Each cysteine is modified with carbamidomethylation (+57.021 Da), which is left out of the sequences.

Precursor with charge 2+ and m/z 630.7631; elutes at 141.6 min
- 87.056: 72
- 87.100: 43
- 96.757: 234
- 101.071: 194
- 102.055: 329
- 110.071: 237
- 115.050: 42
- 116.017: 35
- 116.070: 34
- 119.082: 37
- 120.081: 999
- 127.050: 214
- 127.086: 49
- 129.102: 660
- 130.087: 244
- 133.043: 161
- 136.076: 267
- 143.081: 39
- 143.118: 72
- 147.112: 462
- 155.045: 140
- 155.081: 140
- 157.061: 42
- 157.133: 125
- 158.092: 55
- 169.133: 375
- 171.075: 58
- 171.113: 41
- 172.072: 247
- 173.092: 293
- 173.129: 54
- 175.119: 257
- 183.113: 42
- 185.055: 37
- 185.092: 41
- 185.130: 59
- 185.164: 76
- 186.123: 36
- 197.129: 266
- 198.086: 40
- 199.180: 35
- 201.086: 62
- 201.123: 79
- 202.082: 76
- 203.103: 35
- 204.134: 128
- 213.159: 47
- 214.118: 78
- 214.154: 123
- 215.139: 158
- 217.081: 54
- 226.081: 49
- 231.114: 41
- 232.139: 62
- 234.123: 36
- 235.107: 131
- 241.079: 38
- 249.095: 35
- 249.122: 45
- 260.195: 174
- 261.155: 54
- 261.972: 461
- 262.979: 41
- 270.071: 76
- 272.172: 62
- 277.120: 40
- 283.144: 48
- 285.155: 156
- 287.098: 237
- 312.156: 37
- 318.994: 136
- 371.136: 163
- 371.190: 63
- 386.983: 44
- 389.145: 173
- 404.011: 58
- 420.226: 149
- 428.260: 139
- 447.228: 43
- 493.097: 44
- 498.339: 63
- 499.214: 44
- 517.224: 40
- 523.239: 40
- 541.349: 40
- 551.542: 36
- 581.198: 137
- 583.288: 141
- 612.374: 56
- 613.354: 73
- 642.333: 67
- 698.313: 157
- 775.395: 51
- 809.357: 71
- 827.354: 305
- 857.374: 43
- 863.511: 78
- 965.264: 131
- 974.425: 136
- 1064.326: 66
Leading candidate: GNDFEDYCLK
Posterior probability: 99%
Monoisotopic mass: 1259.5129 Da
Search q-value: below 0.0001
Protein match: RNA helicase (TRIADDRAFT_51339, B3RIJ4)
Position in protein: 50-59
Residues whose order the peaks leave open: G1-N2
Peak annotations: 87.056 is imm N; 102.055 is imm E; 120.081 is imm F; 129.102 is y(1)-H2O+; 130.087 is y(1)-NH3+; 133.043 is imm C(cam); 136.076 is imm Y; 147.112 is y(1)+; 155.045 is b(2)-NH3+; 172.072 is b(2)+; 260.195 is y(2)+; 270.071 is b(3)-NH3+; 287.098 is b(3)+; 420.226 is y(3)+; 583.288 is y(4)+; 698.313 is y(5)+; 809.357 is y(6)-H2O+; 827.354 is y(6)+; 974.425 is y(7)+

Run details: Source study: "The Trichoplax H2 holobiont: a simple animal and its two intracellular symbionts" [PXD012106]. Taxon: Trichoplax sp. H2. Conditions of this sample: material: whole animals. The protein sample was treated with trypsin for digestion. The instrument in this experiment was Q Exactive; ions were fragmented by HCD.